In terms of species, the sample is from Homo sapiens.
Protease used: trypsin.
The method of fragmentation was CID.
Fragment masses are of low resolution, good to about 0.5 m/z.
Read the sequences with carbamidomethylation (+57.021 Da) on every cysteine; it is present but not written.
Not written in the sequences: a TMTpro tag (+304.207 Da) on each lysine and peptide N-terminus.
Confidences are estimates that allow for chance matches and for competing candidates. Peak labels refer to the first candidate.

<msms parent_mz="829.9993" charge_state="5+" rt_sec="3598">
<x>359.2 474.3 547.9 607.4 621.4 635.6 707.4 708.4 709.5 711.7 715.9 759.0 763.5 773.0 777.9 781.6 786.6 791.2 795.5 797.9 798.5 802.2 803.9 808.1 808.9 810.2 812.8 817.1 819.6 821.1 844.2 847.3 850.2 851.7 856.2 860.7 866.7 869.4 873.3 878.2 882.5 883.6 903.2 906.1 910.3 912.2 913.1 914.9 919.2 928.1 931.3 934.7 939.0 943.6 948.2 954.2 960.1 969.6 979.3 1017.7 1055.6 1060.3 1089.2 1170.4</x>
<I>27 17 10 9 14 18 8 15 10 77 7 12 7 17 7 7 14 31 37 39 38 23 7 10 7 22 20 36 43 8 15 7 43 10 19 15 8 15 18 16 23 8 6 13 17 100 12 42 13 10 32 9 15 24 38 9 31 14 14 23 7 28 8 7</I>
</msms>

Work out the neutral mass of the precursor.
4144.960 Da, i.e. (m/z − 1.00728) × 5.

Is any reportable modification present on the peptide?
No.

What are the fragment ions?
y3 +PSR = 359.2, y4 +D = 474.3, y5 +F = 621.4, y6 +S = 708.4, y7 +S = 795.5, y8 +S = 882.5, y9 +S = 969.6, y12++ +GDQ = 635.6, y14++ +GS = 707.4, b14++ = 781.6, b15++ +G = 810.2, b16++ +L = 866.7, b19+++ +EDR = 711.7, b22+++ +PSS = 802.2, b23+++ +G = 821.1, b24+++ +S = 850.2, b25+++ +W = 912.2, b31+++ = 1089.2, b17++ or b26+++ = 931.3, y8 iso1 = 883.6

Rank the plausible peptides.
1. GRPASLAGAQFGGSGLEDRPSSGSWGSGDQSSSSFDPSR, 0.99

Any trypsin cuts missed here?
No missed cleavages.